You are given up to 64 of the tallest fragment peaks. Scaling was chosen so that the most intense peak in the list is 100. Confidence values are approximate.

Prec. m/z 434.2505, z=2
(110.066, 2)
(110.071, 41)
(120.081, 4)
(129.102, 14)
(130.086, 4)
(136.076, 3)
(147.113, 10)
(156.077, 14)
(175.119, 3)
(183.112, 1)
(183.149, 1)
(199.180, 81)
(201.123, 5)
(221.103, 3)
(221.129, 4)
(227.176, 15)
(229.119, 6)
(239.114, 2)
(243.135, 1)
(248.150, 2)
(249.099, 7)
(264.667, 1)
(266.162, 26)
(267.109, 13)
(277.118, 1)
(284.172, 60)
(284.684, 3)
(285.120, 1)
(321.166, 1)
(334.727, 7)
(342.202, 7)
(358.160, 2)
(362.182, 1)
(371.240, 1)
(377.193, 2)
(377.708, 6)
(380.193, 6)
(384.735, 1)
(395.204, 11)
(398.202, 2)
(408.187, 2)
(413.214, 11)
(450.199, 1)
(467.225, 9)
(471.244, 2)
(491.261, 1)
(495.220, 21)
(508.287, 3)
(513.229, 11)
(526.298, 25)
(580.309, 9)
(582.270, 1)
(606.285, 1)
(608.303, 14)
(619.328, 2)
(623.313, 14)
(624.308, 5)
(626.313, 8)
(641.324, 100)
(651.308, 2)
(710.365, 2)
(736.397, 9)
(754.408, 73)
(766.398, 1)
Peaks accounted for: 147.113 is y1+ +K | 284.172 is y2+ +H | 413.214 is y3+ +E | 526.298 is y4+ +L | 641.324 is y5+ +D | 321.166 is y5++ | 754.408 is y6+ +L | 377.708 is y6++ | 227.176 is b2+ +IL | 342.202 is b3+ +D | 129.102 is y1-H2O+ | 130.086 is y1-NH3+ | 266.162 is y2-H2O+ | 395.204 is y3-H2O+ | 508.287 is y4-H2O+ | 623.313 is y5-H2O+ | 736.397 is y6-H2O+ | 199.180 is a2+ | 201.123 is internal LD-CO | 229.119 is internal LD | 239.114 is internal EH-CO | 243.135 is internal LE | 249.099 is internal EH-H2O | 267.109 is internal EH | 358.160 is internal DLE | 362.182 is internal LEH-H2O | 380.193 is internal LEH | 471.244 is internal LDLE | 495.220 is internal DLEH | 110.071 is Imm-H
Peptide: ILDLEHK - 98%
Molecular formula: C39H66N10O12; Calculated mass: 866.4862 Da; Bond coverage: 6 of 6; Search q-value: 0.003; Stretches of unproven order: none

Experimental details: The digestion used trypsin. Recorded with HCD fragmentation (instrument: Orbitrap Exploris 480).